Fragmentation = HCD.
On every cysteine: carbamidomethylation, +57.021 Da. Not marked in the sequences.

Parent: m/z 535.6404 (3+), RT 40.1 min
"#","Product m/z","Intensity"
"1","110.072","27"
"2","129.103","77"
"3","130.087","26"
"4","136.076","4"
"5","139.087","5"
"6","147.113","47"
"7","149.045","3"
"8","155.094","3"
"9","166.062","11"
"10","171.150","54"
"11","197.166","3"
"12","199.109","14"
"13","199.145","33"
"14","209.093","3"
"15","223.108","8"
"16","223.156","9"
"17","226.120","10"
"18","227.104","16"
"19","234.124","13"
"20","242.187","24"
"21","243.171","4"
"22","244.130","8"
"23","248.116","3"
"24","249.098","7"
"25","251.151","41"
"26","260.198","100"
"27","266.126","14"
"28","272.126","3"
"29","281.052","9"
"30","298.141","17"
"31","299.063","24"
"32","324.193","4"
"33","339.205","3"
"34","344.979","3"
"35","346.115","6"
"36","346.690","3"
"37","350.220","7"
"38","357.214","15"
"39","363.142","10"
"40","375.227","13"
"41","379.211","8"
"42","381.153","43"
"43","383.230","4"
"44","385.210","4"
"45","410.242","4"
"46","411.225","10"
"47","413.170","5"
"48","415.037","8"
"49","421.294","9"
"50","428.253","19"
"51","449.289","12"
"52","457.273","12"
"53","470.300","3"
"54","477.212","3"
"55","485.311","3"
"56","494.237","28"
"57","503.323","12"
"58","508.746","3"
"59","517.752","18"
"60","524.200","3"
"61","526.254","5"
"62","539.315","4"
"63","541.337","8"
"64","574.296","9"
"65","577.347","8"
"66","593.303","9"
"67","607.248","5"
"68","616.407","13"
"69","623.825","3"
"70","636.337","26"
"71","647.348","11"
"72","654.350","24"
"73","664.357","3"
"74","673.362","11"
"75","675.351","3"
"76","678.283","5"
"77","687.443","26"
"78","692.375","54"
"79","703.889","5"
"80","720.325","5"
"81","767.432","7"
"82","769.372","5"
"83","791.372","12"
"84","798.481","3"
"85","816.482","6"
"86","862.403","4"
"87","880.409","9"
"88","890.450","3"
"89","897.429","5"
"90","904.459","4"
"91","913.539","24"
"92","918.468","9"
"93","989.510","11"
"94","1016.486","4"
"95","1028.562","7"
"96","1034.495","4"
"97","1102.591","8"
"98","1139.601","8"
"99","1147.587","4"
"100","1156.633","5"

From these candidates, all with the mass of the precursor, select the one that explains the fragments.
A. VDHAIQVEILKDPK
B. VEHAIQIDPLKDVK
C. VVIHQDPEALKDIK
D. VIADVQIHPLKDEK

Candidate C.

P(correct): 99%
What each peak is: 110.072 -> immonium H | 129.103 -> y1-H2O | 130.087 -> y1-NH3 | 147.113 -> y1 | 171.150 -> a2 | 199.109 -> internal-PE-CO | 199.145 -> b2 | 209.093 -> internal-PE-H2O | 223.156 -> internal-IH-CO | 227.104 -> internal-PE | 242.187 -> y2-H2O | 243.171 -> y2-NH3 | 244.130 -> internal-KD | 251.151 -> internal-IH | 260.198 -> y2 | 266.126 -> internal-HQ | 298.141 -> internal-PEA | 346.690 -> b6 2+ | 350.220 -> internal-VIH | 357.214 -> y3-H2O | 375.227 -> y3 | 379.211 -> internal-IHQ | 381.153 -> internal-HQD | 411.225 -> internal-PEAL | 413.170 -> internal-DPEA | 421.294 -> a4 | 428.253 -> internal-ALKD | 449.289 -> b4 | 457.273 -> y8 2+ | 470.300 -> internal-LKDI | 485.311 -> y4-H2O | 494.237 -> internal-IHQD | 503.323 -> y4 | 577.347 -> b5 | 616.407 -> y5 | 647.348 -> y11 2+ | 654.350 -> internal-PEALKD | 664.357 -> b12-H2O 2+ | 673.362 -> b12 2+ | 675.351 -> b6-NH3 | 687.443 -> y6 | 692.375 -> b6 | 703.889 -> y12 2+ | 798.481 -> y7-H2O | 816.482 -> y7 | 913.539 -> y8 | 918.468 -> b8 | 989.510 -> b9 | 1028.562 -> y9 | 1102.591 -> b10 | 1139.601 -> y10-NH3 | 1156.633 -> y10